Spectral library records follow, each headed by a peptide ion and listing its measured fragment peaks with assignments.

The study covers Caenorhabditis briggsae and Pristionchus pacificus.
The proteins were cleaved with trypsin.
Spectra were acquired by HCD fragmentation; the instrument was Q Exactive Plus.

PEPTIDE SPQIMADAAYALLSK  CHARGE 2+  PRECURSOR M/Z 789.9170
110.072	38	?
120.081	31	?
129.066	13	?
129.102	15	y1-H2O
130.065	6	?
130.087	11	y1-NH3
136.076	18	imm Y
138.066	6	?
143.118	7	?
147.113	21	y1
157.097	33	a2
159.092	6	?
171.113	7	?
185.092	26	b2
185.165	6	?
197.129	7	?
201.124	9	internal-LS
209.140	81	?
213.160	6	?
214.155	11	internal-QI-CO
226.119	23	internal-PQ
234.145	19	y2
237.135	92	?
242.151	9	internal-QI
260.198	8	?
295.141	14	b3-H2O
313.151	51	b3
332.207	17	?
339.203	12	internal-PQI
347.227	12	y3
350.219	9	?
356.165	7	?
398.241	28	a4
426.235	51	b4
460.315	15	y4
481.279	8	?
531.351	13	y5
536.310	8	?
557.273	16	b5
628.318	7	b6
688.865	13	y13-H2O^2
689.375	9	?
694.415	14	y6
746.401	19	y14^2
765.453	13	y7
780.908	10	p-H2O^2
807.379	8	?
814.403	6	?
836.489	16	y8
852.469	10	?
911.488	6	?
920.468	7	?
951.515	32	y9
1022.554	60	y10
1119.515	6	b11
1127.570	8	?
1153.593	100	y11
1155.612	7	?
1171.582	9	?
1228.615	18	?
1266.678	38	y12
1341.698	55	?
1394.741	15	y13
1440.773	9	?
Match confidence: almost certain, 99%

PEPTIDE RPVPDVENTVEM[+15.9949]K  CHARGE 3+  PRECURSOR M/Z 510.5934
129.103	7	y1-H2O
130.086	3	y1-NH3
147.113	5	y1
173.128	3	internal-TV-CO
201.124	2	internal-TV
213.087	12	internal-PD
216.098	3	internal-NT
226.082	3	internal-EN-H2O
229.119	4	internal-VE
230.150	4	y2-CH4SO
244.092	2	internal-EN
254.161	10	b2
276.139	2	y2-H2O
283.160	2	b5^2
294.148	18	y2
312.156	7	y5^2
318.696	3	?
325.235	2	a3
327.130	2	?
332.693	3	b6^2
341.182	5	?
353.230	27	b3
359.192	4	y3-CH4SO
360.172	5	y6-H2O^2
381.177	4	?
405.181	12	y3-H2O
415.690	2	?
416.182	3	?
423.191	14	y3
424.696	2	y7-H2O^2
441.198	3	internal-PDVE
454.235	2	b8^2
458.261	5	y4-CH4SO
493.324	2	?
495.754	3	b9-H2O^2
504.590	2	p-H2O^3
504.760	4	b9^2
522.260	17	y4
531.786	2	?
559.307	4	y5-CH4SO
565.310	100	b5
565.401	2	?
623.307	14	y5
636.378	2	?
655.339	3	?
656.326	4	?
664.378	50	b6
673.352	11	y6-CH4SO
719.340	9	y6-H2O
720.326	12	y6-NH3
737.350	24	y6
765.420	3	a7
784.381	3	?
793.422	21	b7
802.394	4	y7-CH4SO
831.357	5	?
848.377	4	y7-H2O
849.372	6	y7-NH3
850.365	3	?
866.398	8	y7
867.387	3	?
907.466	7	b8
908.454	3	?
1008.511	2	b9
Match confidence: almost certain, 99%

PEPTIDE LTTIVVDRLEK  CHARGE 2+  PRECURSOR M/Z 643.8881
102.056	10	imm E
110.072	8	?
120.081	19	?
129.103	27	y1-H2O
130.087	15	y1-NH3
136.076	15	?
147.113	40	y1
171.077	9	?
175.119	24	?
183.114	8	?
187.144	39	a2
189.087	13	?
197.128	30	b2-H2O
200.139	18	?
201.124	10	?
211.109	9	?
215.139	100	b2
217.082	26	?
225.123	13	internal-LE-H2O
226.156	7	?
228.134	20	?
229.118	21	?
243.134	42	internal-LE
244.166	42	?
259.094	9	?
280.167	7	?
296.197	18	?
298.176	50	b3-H2O
303.204	9	?
304.163	10	?
316.187	15	b3
324.192	19	?
358.140	11	?
401.281	10	?
404.696	17	?
411.260	17	b4-H2O
429.272	8	b4
451.230	26	?
486.300	7	y8^2
486.804	7	y8^2 13C
527.816	16	y9-H2O^2
536.822	54	y9^2
545.343	10	y4
570.811	7	?
580.272	42	?
587.346	28	y10^2
602.311	16	?
602.814	16	?
625.878	9	?
634.316	25	?
635.384	8	?
660.367	16	y5
691.308	10	?
709.315	81	?
759.436	43	y6
808.385	46	?
857.511	8	?
858.506	65	y7
881.475	14	?
971.590	20	y8
1058.582	11	?
1069.557	13	?
1072.644	26	y9
1140.659	8	b10
Match confidence: almost certain, 99%

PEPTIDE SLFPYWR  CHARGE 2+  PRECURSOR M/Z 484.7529
69.032	2	?
69.036	3	?
69.071	2	?
70.066	11	imm P
72.082	2	?
84.081	3	?
86.092	1	?
86.097	51	imm L/I
87.056	3	?
96.465	3	?
99.045	1	?
110.072	5	?
120.081	100	imm F
123.117	3	?
128.107	10	?
129.102	4	?
130.087	3	?
133.065	2	?
136.076	2	imm Y
147.113	5	?
159.092	2	imm W
169.134	2	?
173.129	91	a2
175.119	10	y1
183.149	2	?
191.118	2	?
197.129	2	?
198.149	2	?
201.124	57	b2
207.114	2	?
217.133	3	internal-FP-CO
219.113	2	?
233.129	1	internal-PY-CO
245.098	1	?
245.129	3	internal-FP
260.196	2	?
261.124	2	internal-PY
275.175	3	?
288.203	9	?
303.170	4	?
311.161	42	y4^2
330.182	2	b3-H2O
344.172	3	y2-NH3
348.191	3	b3
358.179	2	?
361.199	3	y2
384.695	16	y5^2
393.237	1	?
449.778	1	?
463.286	2	?
508.291	2	?
524.262	8	y3
547.841	4	?
550.301	5	?
603.386	1	?
604.288	3	y4-NH3
621.315	86	y4
648.408	2	?
664.318	2	?
750.371	1	?
751.361	1	y5-NH3
768.387	42	y5
837.421	1	?
855.438	12	?
Match confidence: almost certain, 98%